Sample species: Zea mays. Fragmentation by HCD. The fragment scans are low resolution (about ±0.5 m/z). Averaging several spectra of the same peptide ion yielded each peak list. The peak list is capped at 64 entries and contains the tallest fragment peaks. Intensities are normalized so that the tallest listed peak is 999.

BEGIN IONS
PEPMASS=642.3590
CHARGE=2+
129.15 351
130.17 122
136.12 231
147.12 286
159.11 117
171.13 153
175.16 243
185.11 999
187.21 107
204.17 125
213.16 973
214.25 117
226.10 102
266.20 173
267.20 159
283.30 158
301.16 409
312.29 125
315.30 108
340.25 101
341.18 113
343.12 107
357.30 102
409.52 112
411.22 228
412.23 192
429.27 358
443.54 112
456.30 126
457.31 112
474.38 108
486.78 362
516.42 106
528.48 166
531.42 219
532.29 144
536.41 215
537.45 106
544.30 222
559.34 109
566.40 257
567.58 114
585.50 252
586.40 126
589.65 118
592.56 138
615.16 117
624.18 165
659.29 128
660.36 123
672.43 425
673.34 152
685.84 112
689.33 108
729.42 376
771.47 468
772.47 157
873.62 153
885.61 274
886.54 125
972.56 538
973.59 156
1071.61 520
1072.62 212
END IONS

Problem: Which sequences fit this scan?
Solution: IVVSGVYHQPGK
Est. probability: 99%

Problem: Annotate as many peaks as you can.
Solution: 147.12 y1, 204.17 y2, 301.16 y3, 429.27 y4, 566.40 y5, 729.42 y6, 885.61 y8, 972.56 y9, 486.78 y9^2, 1071.61 y10, 536.41 y10^2, 213.16 b2, 312.29 b3, 456.30 b5, 129.15 y1-H2O, 283.30 y3-H2O, 411.22 y4-H2O, 185.11 a2, 136.12 immonium Y, 567.58 y5 isotope, 886.54 y8 isotope, 973.59 y9 isotope, 1072.62 y10 isotope

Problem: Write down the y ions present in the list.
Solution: y1, y2, y3, y4, y5, y6, y8, y9 and y10.

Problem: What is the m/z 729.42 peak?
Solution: m/z: 729.42 | Ion: y6 | Description: the last 6 residues (YHQPGK), charge 1+

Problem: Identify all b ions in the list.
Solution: b2, b3 and b5.